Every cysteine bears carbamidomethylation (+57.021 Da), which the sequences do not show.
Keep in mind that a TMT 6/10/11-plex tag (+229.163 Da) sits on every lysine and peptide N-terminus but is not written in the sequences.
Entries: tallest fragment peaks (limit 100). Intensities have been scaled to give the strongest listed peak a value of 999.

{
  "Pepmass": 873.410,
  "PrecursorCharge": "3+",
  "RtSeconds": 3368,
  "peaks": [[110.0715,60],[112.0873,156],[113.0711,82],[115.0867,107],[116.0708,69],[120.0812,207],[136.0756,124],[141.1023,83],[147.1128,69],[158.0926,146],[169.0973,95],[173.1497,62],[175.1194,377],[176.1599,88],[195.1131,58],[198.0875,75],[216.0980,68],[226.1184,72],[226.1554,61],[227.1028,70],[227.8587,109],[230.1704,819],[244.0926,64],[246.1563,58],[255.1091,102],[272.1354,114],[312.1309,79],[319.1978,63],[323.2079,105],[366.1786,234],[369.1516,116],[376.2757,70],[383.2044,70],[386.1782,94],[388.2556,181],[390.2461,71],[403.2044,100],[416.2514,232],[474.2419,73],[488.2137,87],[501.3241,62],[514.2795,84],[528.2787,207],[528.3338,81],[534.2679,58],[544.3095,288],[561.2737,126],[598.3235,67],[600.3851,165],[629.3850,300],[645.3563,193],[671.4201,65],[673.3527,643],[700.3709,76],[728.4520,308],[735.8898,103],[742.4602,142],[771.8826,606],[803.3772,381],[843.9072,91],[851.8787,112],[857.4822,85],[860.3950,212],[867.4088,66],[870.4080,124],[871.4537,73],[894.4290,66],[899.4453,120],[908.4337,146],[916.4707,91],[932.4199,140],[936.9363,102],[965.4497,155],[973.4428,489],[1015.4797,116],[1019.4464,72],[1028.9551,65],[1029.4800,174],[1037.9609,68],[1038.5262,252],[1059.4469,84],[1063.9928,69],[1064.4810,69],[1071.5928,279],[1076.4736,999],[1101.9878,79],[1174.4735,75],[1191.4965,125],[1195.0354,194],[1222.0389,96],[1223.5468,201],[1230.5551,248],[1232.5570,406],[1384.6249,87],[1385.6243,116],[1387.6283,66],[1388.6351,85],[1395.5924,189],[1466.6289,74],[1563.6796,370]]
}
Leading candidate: WQEPERPAGFDGSEGGQSAGGNR
Confidence: 99%
Close rivals: none
Mods: only the fixed ones
Monoisotopic mass: 2617.2108 Da
Matched intensity: 64%
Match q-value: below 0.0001
Measured neutral mass: 2617.208 Da
Residues whose order the peaks leave open: P4-E5, G9-F10, G20-N22
Fragment annotation:
* 112.0873 = imm(R-NH3)
* 120.0812 = imm(F)
* 141.1023 = internal-PA-CO
* 158.0926 = y1-NH3
* 169.0973 = internal-PA
* 175.1194 = y1
* 198.0875 = internal-QS-H2O
* 216.0980 = internal-QS
* 226.1184 = internal-PAG
* 227.1028 = internal-EP
* 230.1704 = tag ion
* 244.0926 = internal-EGG
* 272.1354 = y2-NH3
* 383.2044 = internal-PER
* 386.1782 = y4-NH3
* 388.2556 = a1
* 403.2044 = y4
* 416.2514 = b1
* 474.2419 = y5
* 488.2137 = internal-PAGFD
* 528.2787 = b6(2+)
* 544.3095 = b2
* 561.2737 = y6
* 645.3563 = a3
* 673.3527 = b3
* 771.8826 = b11(2+)
* 803.3772 = y9
* 843.9072 = b13(2+)
* 851.8787 = y18-NH3(2+)
* 860.3950 = y18(2+)
* 867.4088 = parent-H2O(3+)
* 871.4537 = a5
* 899.4453 = b5
* 908.4337 = b14(2+)
* 932.4199 = y10
* 936.9363 = b15(2+)
* 965.4497 = b16(2+)
* 973.4428 = y20(2+)
* 1019.4464 = y11
* 1028.9551 = y21-H2O(2+)
* 1029.4800 = b17(2+)
* 1037.9609 = y21(2+)
* 1038.5262 = b6-NH3
* 1059.4469 = y12-NH3
* 1063.9928 = b18-H2O(2+)
* 1064.4810 = b18-NH3(2+)
* 1076.4736 = y12
* 1101.9878 = y22(2+)
* 1174.4735 = y13-NH3
* 1191.4965 = y13
* 1395.5924 = y15
* 1466.6289 = y16
* 1563.6796 = y17

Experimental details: This sample is of Drosophila melanogaster origin. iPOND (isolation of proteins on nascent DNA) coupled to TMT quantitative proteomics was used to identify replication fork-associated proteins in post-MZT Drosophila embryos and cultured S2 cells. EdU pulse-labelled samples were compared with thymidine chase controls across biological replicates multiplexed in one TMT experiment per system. Recorded for this sample: extract: iPOND streptavidin pull-down of EdU-labelled nascent chromatin; multiplexed conditions: EdU pulse and thymidine chase replicates. Proteolysis was carried out with trypsin. Fragmentation: HCD.